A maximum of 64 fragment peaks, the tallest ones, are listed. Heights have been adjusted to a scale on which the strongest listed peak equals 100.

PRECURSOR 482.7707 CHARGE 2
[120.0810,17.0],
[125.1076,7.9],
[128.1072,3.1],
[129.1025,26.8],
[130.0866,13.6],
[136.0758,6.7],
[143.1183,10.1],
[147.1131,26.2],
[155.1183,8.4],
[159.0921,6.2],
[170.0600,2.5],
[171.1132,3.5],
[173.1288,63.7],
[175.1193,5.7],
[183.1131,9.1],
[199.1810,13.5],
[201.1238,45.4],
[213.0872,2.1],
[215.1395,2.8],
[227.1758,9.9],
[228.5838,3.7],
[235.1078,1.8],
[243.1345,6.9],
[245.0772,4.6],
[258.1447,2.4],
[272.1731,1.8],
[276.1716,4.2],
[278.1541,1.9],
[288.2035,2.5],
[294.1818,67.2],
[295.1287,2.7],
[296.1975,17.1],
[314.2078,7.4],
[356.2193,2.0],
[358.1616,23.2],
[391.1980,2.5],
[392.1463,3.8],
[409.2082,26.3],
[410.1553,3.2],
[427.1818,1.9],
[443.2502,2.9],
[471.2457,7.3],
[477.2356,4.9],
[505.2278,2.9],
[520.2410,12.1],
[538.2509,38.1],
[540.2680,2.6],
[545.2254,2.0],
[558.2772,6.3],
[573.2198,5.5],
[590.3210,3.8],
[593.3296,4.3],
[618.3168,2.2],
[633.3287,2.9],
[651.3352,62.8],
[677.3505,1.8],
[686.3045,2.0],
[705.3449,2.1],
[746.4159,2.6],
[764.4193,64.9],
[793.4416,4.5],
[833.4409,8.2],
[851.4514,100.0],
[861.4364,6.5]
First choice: LSLLEDFK (near certain, 99%)
Modified residues: none
Formula: C45H73N9O14
Theoretical neutral mass: 963.5277 Da
Bonds covered: 7 of 7
Protein match: Centrosomal protein of 128 kDa (CEP128, Q6ZU80)
Protein positions: 976-983
Species: Homo sapiens
What each peak is:
| m/z | ion |
|---|---|
| 120.0810 | immonium F |
| 129.1025 | y1-H2O |
| 130.0866 | y1-NH3 |
| 147.1131 | y1 |
| 173.1288 | a2 |
| 183.1131 | b2-H2O |
| 199.1810 | int. LL-CO |
| 201.1238 | b2 |
| 215.1395 | int. LE-CO |
| 227.1758 | int. LL |
| 243.1345 | int. LE |
| 245.0772 | int. ED |
| 276.1716 | y2-H2O |
| 294.1818 | y2 |
| 296.1975 | b3-H2O |
| 314.2078 | b3 |
| 356.2193 | int. LLE |
| 358.1616 | int. LED |
| 391.1980 | y3-H2O |
| 392.1463 | int. EDF |
| 409.2082 | y3 |
| 443.2502 | int. SLLE |
| 471.2457 | int. LLED |
| 505.2278 | int. LEDF |
| 520.2410 | y4-H2O |
| 538.2509 | y4 |
| 633.3287 | y5-H2O |
| 651.3352 | y5 |
| 746.4159 | y6-H2O |
| 764.4193 | y6 |
| 833.4409 | y7-H2O |
| 851.4514 | y7 |

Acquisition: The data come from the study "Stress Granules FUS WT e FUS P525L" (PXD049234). Source organism: Homo sapiens. The sample: material: stress granule immunoprecipitate; genotype: FUS wild type; treatment: anti-GFP pull-down (GFP-G3BP1); stress: sodium arsenite 0.5 mM. Peptides were generated by digestion with trypsin. Peptides were fragmented with HCD and the spectra were recorded on Orbitrap Exploris 480.